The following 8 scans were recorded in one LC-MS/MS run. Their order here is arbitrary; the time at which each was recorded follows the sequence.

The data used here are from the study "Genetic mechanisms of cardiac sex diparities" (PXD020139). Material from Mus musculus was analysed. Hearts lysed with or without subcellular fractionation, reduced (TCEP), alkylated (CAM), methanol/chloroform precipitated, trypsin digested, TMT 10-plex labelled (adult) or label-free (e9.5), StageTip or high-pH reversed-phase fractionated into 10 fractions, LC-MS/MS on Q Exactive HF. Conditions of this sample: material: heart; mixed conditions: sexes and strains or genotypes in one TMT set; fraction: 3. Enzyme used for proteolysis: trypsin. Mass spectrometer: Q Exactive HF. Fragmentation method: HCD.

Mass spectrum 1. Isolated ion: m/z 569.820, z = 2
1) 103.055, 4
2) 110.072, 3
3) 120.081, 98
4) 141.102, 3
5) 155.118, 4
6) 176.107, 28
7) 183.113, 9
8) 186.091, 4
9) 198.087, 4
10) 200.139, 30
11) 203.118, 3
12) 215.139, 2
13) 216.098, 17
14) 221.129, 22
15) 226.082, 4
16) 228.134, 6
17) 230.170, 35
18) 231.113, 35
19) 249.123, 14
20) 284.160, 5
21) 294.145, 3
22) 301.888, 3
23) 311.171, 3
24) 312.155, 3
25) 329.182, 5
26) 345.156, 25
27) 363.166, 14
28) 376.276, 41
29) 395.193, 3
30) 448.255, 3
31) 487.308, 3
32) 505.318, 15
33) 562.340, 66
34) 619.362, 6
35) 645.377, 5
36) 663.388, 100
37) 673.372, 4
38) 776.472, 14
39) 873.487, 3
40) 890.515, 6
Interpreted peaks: 376.276 y1, 505.318 y2, 562.340 y3, 663.388 y4, 776.472 y5, 890.515 y6, 249.123 b2, 363.166 b3, 487.308 y2-H2O, 645.377 y4-H2O, 873.487 y6-NH3, 231.113 b2-H2O, 345.156 b3-H2O, 221.129 a2, 198.087 internal-TN-H2O, 200.139 internal-NI-CO, 215.139 internal-IT, 216.098 internal-TN, 228.134 internal-NI, 311.171 internal-TNI-H2O, 329.182 internal-TNI, 120.081 imm F, 230.170 whole tag
Sequence: FTNITGEK(tmt), 0.99
Elution time: 54.0 minutes

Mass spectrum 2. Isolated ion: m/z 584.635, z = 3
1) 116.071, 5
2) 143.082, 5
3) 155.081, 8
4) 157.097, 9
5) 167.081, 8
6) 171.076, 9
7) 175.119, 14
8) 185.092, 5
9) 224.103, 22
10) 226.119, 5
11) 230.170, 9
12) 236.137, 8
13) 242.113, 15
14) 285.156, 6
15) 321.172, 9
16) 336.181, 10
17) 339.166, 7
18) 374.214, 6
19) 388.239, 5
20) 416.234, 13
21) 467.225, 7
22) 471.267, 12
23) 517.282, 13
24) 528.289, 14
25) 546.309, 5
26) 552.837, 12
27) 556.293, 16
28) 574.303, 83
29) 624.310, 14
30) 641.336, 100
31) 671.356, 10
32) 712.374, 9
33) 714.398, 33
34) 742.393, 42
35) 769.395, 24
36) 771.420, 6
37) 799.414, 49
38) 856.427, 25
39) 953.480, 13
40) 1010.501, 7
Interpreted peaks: 175.119 y1, 374.214 y4, 471.267 y5, 236.137 y5 2+, 528.289 y6, 641.336 y7, 321.172 y7 2+, 712.374 y8, 769.395 y9, 856.427 y10, 953.480 y11, 1010.501 y12, 416.234 b2, 517.282 b3, 574.303 b4, 671.356 b5, 742.393 b6, 799.414 b7, 624.310 y7-NH3, 556.293 b4-H2O, 388.239 a2, 546.309 a4, 714.398 a6, 771.420 a7, 143.082 internal-P(ox)G-CO, 155.081 internal-GP, 157.097 internal-PS-CO, 167.081 internal-PS-H2O, 171.076 internal-P(ox)G, 185.092 internal-PS, 224.103 internal-GPS-H2O, 226.119 internal-GPA, 242.113 internal-GPS, 339.166 internal-AP(ox)GP, 467.225 internal-PAGPSG, 230.170 whole tag
Sequence: (tmt)-GETGPAGPSGAP(ox)GPAGAR, 0.90
Elution time: 43.0 minutes

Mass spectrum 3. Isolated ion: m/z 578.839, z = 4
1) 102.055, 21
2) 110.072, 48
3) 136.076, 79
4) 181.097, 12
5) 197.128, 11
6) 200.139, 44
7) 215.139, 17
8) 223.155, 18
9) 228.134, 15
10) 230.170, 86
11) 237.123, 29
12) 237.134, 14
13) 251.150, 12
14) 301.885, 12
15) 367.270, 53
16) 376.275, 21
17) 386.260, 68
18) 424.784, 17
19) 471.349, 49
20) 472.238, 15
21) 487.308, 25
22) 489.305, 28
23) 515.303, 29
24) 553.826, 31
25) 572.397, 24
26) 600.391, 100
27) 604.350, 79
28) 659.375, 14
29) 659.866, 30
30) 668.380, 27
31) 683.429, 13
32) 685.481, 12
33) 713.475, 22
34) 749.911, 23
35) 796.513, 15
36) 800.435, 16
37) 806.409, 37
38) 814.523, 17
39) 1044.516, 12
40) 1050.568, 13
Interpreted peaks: 376.275 y1, 367.270 y2 2+, 424.784 y3 2+, 553.826 y5 2+, 604.350 y6 2+, 749.911 y8 2+, 800.435 y9 2+, 471.349 b2, 600.391 b3, 713.475 b4, 814.523 b5, 796.513 b5-H2O, 572.397 a3, 685.481 a4, 197.128 internal-LT-H2O, 215.139 internal-LT, 487.308 internal-K(tmt)E, 102.055 imm E, 136.076 imm Y, 230.170 whole tag
Sequence: IK(tmt)ELTYQTEEDK(tmt)K(tmt), 0.99
Elution time: 60.3 minutes

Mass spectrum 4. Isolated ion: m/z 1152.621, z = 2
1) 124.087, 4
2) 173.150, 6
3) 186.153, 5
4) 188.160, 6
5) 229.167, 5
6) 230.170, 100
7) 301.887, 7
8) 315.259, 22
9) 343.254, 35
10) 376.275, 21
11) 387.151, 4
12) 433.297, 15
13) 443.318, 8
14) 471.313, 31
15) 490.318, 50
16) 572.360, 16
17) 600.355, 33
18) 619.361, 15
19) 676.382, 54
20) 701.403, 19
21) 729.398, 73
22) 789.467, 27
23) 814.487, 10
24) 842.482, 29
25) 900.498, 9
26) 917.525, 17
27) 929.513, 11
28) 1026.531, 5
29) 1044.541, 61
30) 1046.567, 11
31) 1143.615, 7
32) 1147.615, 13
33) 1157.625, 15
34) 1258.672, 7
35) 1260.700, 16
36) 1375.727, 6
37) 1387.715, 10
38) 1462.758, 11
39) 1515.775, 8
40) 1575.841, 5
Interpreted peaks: 376.275 y1, 433.297 y2, 490.318 y3, 619.361 y4, 676.382 y5, 789.467 y6, 917.525 y7, 1046.567 y8, 1147.615 y9, 1260.700 y10, 1375.727 y11, 1462.758 y12, 1575.841 y13, 343.254 b1, 471.313 b2, 600.355 b3, 729.398 b4, 842.482 b5, 929.513 b6, 1044.541 b7, 1157.625 b8, 1258.672 b9, 1387.715 b10, 1515.775 b11, 900.498 y7-NH3, 1026.531 b7-H2O, 315.259 a1, 443.318 a2, 572.360 a3, 701.403 a4, 814.487 a5, 1143.615 precursor-H2O 2+, 387.151 internal-QEE, 230.170 whole tag
Sequence: (tmt)-LQEEISDLTEQLGEGGK(tmt), 0.99
Elution time: 125.5 minutes

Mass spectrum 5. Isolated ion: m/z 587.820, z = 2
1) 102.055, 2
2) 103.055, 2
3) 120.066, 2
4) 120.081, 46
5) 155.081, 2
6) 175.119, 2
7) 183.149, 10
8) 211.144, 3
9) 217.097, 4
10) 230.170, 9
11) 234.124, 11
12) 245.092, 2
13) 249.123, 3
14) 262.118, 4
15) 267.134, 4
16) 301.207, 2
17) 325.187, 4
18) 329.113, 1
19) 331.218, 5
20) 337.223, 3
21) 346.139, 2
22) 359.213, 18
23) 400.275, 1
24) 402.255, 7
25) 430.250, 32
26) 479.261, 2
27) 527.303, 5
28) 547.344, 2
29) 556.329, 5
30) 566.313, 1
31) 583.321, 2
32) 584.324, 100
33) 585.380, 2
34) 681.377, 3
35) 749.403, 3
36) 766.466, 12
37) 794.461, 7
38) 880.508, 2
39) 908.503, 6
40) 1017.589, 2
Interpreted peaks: 120.066 y1, 267.134 y2, 359.213 b1, 430.250 b2, 527.303 b3, 584.324 b4, 681.377 b5, 794.461 b6, 908.503 b7, 102.055 y1-H2O, 249.123 y2-H2O, 566.313 b4-H2O, 331.218 a1, 402.255 a2, 556.329 a4, 766.466 a6, 880.508 a7, 155.081 internal-PG, 183.149 internal-PI-CO, 211.144 internal-PI, 234.124 internal-NF-CO, 262.118 internal-NF, 325.187 internal-PIN, 479.261 internal-PGPIN, 120.081 imm F, 230.170 whole tag
Sequence: (tmt)-EAPGPINFT, 0.99
Elution time: 110.6 minutes

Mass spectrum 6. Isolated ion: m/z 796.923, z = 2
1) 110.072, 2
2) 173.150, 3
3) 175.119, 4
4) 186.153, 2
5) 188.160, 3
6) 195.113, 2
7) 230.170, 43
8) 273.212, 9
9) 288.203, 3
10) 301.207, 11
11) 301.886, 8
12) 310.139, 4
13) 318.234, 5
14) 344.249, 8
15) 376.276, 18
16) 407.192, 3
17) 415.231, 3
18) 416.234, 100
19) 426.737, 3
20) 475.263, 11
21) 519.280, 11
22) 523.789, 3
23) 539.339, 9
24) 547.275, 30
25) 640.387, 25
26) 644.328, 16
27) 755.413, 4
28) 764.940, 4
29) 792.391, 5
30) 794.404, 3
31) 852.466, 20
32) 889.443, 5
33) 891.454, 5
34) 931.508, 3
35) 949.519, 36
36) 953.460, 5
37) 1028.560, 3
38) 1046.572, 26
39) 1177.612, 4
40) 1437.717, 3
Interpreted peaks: 376.276 y1, 539.339 y2, 640.387 y3, 755.413 y4, 852.466 y5, 426.737 y5 2+, 949.519 y6, 475.263 y6 2+, 1046.572 y7, 523.789 y7 2+, 1177.612 y8, 301.207 b1, 416.234 b2, 547.275 b3, 644.328 b4, 953.460 b7, 931.508 y6-H2O, 1028.560 y7-H2O, 273.212 a1, 519.280 a3, 195.113 internal-PP, 310.139 internal-PPD, 407.192 internal-PPPD, 230.170 whole tag
Sequence: (tmt)-ADMPPPDTYK(tmt), 0.99
Elution time: 79.5 minutes

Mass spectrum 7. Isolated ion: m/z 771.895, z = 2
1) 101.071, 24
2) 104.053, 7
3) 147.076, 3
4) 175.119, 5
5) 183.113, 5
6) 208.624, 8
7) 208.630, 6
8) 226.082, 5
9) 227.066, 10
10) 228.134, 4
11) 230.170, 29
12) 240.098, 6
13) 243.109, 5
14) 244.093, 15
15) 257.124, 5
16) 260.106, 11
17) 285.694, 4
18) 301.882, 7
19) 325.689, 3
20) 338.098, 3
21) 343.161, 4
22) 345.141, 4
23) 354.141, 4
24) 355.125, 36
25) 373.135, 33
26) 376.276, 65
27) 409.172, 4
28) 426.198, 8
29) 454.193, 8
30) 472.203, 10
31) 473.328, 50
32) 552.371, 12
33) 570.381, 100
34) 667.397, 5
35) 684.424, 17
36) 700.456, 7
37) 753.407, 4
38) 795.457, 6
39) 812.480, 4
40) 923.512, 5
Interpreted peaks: 376.276 y1, 473.328 y2, 570.381 y3, 684.424 y4, 812.480 y5, 373.135 b3, 472.203 b4, 552.371 y3-H2O, 667.397 y4-NH3, 795.457 y5-NH3, 923.512 y6-NH3, 227.066 b2-H2O, 355.125 b3-H2O, 454.193 b4-H2O, 345.141 a3, 228.134 internal-QV, 243.109 internal-QN, 244.093 internal-DQ, 257.124 internal-QQ, 260.106 internal-MQ, 343.161 internal-DQV, 101.071 imm Q, 104.053 imm M, 230.170 whole tag
Sequence: EDQVMQQNPPK(tmt), 0.99
Elution time: 48.9 minutes

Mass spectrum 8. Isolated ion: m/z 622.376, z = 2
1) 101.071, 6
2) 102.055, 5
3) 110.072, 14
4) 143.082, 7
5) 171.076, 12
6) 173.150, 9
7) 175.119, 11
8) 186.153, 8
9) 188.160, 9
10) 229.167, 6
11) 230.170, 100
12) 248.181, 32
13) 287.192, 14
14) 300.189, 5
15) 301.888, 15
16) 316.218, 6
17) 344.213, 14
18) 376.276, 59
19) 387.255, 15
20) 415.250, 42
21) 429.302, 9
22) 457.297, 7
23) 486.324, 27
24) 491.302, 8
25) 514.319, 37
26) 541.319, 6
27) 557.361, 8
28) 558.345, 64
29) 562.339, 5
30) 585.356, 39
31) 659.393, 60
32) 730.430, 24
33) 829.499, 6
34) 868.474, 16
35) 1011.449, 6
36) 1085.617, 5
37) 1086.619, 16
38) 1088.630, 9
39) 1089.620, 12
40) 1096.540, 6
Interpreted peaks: 376.276 y1, 491.302 y2, 562.339 y3, 659.393 y4, 730.430 y5, 829.499 y6, 287.192 b1, 415.250 b2, 514.319 b3, 585.356 b4, 868.474 b7, 387.255 a2, 486.324 a3, 557.361 a4, 101.071 imm Q, 230.170 whole tag
Sequence: (tmt)-GQVAPAN(deam)K(tmt), 0.99
Elution time: 47.1 minutes